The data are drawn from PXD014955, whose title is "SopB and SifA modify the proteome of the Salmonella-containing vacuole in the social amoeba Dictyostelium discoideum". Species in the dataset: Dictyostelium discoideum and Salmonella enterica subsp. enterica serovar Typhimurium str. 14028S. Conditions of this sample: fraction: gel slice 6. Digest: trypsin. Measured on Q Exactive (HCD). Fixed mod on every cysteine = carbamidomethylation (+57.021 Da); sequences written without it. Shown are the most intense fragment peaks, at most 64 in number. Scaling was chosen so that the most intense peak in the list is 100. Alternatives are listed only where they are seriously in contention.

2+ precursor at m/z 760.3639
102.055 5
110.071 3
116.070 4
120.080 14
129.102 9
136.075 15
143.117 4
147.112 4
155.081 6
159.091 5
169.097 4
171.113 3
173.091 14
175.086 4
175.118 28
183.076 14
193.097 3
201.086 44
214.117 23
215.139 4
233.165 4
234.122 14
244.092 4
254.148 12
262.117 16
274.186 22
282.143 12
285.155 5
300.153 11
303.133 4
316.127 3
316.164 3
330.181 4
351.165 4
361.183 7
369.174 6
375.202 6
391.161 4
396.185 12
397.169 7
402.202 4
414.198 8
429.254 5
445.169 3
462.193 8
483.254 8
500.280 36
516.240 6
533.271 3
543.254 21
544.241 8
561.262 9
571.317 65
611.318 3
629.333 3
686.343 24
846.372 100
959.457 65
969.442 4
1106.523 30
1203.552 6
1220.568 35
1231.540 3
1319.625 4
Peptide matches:
- EAVNFICDAPEVR (prob. 0.99)
Monoisotopic mass: 1518.7137 Da | Share of listed intensity explained: 82% | Bonds covered: 10 of 12 | Protein match: Probable methylmalonate-semialdehyde/malonate-semialdehyde dehydrogenase [acylating], mitochondrial (mmsdh, Q54I10) | Organism: Dictyostelium discoideum | Neutral mass: 1518.713 Da
Annotation: 102.055 (a1), 120.080 (imm. F), 143.117 (int AV-CO), 169.097 (int AP), 171.113 (int AV), 173.091 (a2), 175.118 (y1), 183.076 (b2-H2O), 201.086 (b2), 214.117 (int VN), 234.122 (int NF-CO), 262.117 (int NF), 274.186 (y2), 282.143 (b3-H2O), 285.155 (int AVN), 300.153 (b3), 361.183 (int VNF), 375.202 (int NFI), 396.185 (b4-H2O), 397.169 (b4-NH3), 414.198 (b4), 483.254 (y4-NH3), 500.280 (y4), 533.271 (a5), 543.254 (b5-H2O), 544.241 (b5-NH3), 561.262 (b5), 571.317 (y5), 686.343 (y6), 846.372 (y7), 959.457 (y8), 1106.523 (y9), 1220.568 (y10), 1319.625 (y11)